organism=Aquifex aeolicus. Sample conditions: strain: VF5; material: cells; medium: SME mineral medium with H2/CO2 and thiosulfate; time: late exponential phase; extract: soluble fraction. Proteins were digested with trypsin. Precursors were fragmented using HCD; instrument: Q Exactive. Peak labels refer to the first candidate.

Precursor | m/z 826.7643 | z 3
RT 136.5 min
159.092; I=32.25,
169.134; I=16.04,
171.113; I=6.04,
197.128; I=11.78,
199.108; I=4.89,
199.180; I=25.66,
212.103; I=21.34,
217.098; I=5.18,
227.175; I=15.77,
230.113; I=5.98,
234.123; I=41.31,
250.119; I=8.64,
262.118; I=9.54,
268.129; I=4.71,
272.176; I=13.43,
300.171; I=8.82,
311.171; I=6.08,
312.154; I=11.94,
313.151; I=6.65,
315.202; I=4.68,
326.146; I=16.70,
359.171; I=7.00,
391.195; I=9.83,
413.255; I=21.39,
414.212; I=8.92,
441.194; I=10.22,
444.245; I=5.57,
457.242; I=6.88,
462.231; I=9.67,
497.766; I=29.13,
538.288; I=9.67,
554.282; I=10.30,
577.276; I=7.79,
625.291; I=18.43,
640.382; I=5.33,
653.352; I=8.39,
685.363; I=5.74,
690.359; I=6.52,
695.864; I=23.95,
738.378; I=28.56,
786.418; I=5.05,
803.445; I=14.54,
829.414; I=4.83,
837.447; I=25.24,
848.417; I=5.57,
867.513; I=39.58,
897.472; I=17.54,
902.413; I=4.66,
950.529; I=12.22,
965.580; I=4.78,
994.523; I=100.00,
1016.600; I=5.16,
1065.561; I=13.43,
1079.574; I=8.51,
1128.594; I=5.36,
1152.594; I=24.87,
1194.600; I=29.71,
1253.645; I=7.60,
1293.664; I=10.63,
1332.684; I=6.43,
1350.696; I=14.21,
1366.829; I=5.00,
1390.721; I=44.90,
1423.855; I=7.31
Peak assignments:
457.242: y_3+
897.472: y_7+
994.523: y_8+
497.766: y_8++
1065.561: y_9+
1152.594: y_10+
1253.645: y_11+
1350.696: y_12+
227.175: b_2+
413.255: b_3+
640.382: b_5+
803.445: b_6+
1128.594: b_9+
1332.684: y_12-H2O+
829.414: y_15-H2O++
786.418: b_6-NH3+
199.180: a_2+
313.151: internal NPT
326.146: internal PNN
414.212: internal WIN
538.288: internal PPTLE
577.276: internal WINY
159.092: W immonium
Best match: IIWINYPNNPTSAPPTLEFYK
How sure: 0.99
Elemental formula: C119H172N26O32 | Monoisotopic mass: 2477.2631 Da | Precursor mass error: +3.2 ppm | Backbone bonds with an ion: 11 of 20 | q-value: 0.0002 | Source protein: LL-diaminopimelate aminotransferase (dapL, O66630) | Organism: Aquifex aeolicus | Order taken from the database: I4-N5, P7-N9, P15-E18, F19-K21
Probably mixed in: NFPVDELVLYASER (2+, m/z 826.42): b_2+ 262.118, b_3+ 359.171, y_3+ 391.195, y_4+ 462.231, y_5+ 625.291, y_6+ 738.378, y_7+ 837.447, y_8+ 950.529, y_9+ 1079.574, y_10+ 1194.600, y_11+ 1293.664, y_12+ 1390.721